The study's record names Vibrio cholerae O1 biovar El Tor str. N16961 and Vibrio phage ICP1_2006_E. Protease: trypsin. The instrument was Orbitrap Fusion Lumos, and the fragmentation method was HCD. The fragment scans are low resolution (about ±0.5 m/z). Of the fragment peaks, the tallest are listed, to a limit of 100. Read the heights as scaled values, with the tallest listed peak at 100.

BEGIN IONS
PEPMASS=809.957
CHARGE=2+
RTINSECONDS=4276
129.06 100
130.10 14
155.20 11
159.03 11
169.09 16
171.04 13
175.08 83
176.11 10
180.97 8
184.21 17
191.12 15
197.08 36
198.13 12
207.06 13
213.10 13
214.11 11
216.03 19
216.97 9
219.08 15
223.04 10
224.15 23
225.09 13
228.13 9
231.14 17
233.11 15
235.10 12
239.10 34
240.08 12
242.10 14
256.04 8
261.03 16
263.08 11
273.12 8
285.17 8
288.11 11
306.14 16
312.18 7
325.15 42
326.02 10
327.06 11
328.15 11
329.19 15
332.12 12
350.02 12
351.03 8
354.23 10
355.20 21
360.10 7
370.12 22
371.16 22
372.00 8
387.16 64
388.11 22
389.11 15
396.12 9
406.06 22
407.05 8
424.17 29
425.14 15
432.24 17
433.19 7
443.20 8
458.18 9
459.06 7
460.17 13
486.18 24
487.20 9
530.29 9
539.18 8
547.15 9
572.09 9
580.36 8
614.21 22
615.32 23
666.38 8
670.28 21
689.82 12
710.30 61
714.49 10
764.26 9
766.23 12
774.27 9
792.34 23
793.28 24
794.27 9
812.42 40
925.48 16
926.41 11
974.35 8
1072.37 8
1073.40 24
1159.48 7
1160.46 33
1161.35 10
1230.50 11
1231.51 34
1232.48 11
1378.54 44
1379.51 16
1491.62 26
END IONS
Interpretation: KLFASFDPVKVPDR
Reliability: 0.99
Molecular formula: C76H119N19O20
Theoretical neutral mass: 1617.8879 Da
Bond coverage: 9 of 13
Observed mass: 1617.899 Da
Fragment ions: 175.08 -> y1 +R | 387.16 -> y3 +PD | 486.18 -> y4 +V | 614.21 -> y5 +K | 925.48 -> y8 +DPV | 1072.37 -> y9 +F | 1159.48 -> y10 +S | 580.36 -> y10^2+ | 1230.50 -> y11 +A | 242.10 -> b2 +KL | 460.17 -> b4 +FA | 547.15 -> b5 +S | 273.12 -> y2-NH3 | 370.12 -> y3-NH3 | 224.15 -> b2-H2O | 371.16 -> b3-H2O | 443.20 -> b4-NH3 | 530.29 -> b5-NH3 | 432.24 -> a4 | 666.38 -> a6 | 792.34 -> b7-NH3 or y7-H2O | 388.11 -> y3 isotope | 487.20 -> y4 isotope | 926.41 -> y8 isotope